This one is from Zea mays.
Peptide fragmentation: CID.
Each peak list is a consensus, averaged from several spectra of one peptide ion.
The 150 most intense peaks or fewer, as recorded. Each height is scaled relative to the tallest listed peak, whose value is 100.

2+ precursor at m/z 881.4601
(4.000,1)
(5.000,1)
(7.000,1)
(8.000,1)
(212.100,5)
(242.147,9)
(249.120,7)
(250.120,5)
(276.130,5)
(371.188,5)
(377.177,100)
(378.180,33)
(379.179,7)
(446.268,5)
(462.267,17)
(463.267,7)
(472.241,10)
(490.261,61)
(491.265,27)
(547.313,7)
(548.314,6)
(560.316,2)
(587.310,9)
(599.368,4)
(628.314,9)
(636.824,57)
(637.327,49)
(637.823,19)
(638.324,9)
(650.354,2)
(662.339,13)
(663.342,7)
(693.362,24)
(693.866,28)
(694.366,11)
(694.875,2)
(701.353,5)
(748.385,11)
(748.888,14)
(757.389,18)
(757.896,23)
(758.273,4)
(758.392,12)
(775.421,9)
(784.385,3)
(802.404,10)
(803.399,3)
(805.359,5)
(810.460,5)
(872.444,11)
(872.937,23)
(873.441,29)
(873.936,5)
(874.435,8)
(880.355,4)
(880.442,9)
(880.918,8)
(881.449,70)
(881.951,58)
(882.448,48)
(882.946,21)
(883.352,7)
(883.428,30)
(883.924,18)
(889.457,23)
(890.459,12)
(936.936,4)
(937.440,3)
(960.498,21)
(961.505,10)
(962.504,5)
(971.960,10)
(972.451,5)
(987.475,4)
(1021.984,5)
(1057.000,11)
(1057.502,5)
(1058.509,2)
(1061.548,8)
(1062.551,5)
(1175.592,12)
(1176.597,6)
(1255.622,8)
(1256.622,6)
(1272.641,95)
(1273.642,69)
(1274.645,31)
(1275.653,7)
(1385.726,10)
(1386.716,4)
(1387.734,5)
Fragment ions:
m/z 446.27: y4
m/z 547.31: y5 +T
m/z 662.34: y6 +D
m/z 775.42: y7 +L
m/z 889.46: y8 +N
m/z 960.50: y9 +A
m/z 1061.55: y10 +T
m/z 1175.59: y11 +N
m/z 1272.64: y12 +P
m/z 636.82: y12^2
m/z 1385.73: y13 +L
m/z 693.36: y13^2
m/z 757.39: y14^2 +Q
m/z 249.12: b2 +TF
m/z 377.18: b3 +Q
m/z 490.26: b4 +L
m/z 587.31: b5 +P
m/z 701.35: b6 +N
m/z 802.40: b7 +T
m/z 873.44: b8 +A
m/z 987.48: b9 +N
m/z 1255.62: y12-NH3
m/z 628.31: y12-NH3^2
m/z 748.39: y14-H2O^2
m/z 748.89: y14-NH3^2
m/z 784.39: b7-H2O
m/z 462.27: a4
m/z 872.44: precursor-H2O^2
m/z 872.94: precursor-NH3^2
m/z 881.45: precursor^2
m/z 212.10: PN internal
m/z 242.15: QL internal
m/z 276.13: FQ internal
m/z 378.18: b3 M+1
m/z 379.18: b3 M+2
m/z 463.27: a4 M+1
m/z 491.27: b4 M+1
m/z 637.33: y12^2 M+1
m/z 637.82: y12^2 M+2
m/z 638.32: y12^2 M+3
m/z 663.34: y6 M+1
m/z 693.87: y13^2 M+1
m/z 694.37: y13^2 M+2
m/z 694.88: y13^2 M+3
m/z 757.90: y14^2 M+1
m/z 758.39: y14^2 M+2
m/z 803.40: b7 M+1
m/z 874.44: b8 M+1
m/z 881.95: precursor^2 M+1
m/z 882.45: precursor^2 M+2
m/z 882.95: precursor^2 M+3
m/z 890.46: y8 M+1
m/z 961.51: y9 M+1
m/z 962.50: y9 M+2
m/z 1062.55: y10 M+1
m/z 1176.60: y11 M+1
m/z 1256.62: y12-NH3 M+1
m/z 1273.64: y12 M+1
m/z 1274.65: y12 M+2
m/z 1275.65: y12 M+3
m/z 1386.72: y13 M+1
m/z 1387.73: y13 M+2
Rank 1: TFQLPNTANLDTITGR [very high]
Modifications: none
Formula: C76H124N22O26
Calculated mass: 1760.9057 Da